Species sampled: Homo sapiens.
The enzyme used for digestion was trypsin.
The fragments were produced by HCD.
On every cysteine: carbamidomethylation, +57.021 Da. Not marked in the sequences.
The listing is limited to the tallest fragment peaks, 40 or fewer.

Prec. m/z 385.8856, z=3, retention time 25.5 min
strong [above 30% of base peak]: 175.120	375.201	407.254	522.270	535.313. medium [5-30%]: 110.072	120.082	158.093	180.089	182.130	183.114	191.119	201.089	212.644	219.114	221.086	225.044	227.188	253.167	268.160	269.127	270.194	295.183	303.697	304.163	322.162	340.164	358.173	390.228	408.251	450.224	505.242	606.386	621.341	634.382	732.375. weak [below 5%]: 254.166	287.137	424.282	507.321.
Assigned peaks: imm(H) = 110.072; imm(F) = 120.082; y1-17 = 158.093; y1 = 175.120; internal-FA-28 = 191.119; internal-AE = 201.089; internal-FA = 219.114; b2-17 = 253.167; b4^2+ = 268.160; b2 = 270.194; y2-17 = 287.137; y2 = 304.163; y3-17 = 358.173; y3 = 375.201; b3-17 = 390.228; b3 = 407.254; y4-17 = 505.242; a4 = 507.321; y4 = 522.270; b4 = 535.313; a5 = 606.386; y5 = 621.341; b5 = 634.382; y6-17 = 732.375
Best candidate: IRHQVFAER 99%
PTMs: none
Molecular formula: C51H82N18O13
Mass error: +3.5 ppm
Protein's organism: Homo sapiens
Neutral mass: 1154.635 Da
Order not fixed by the main ion series: I1-R2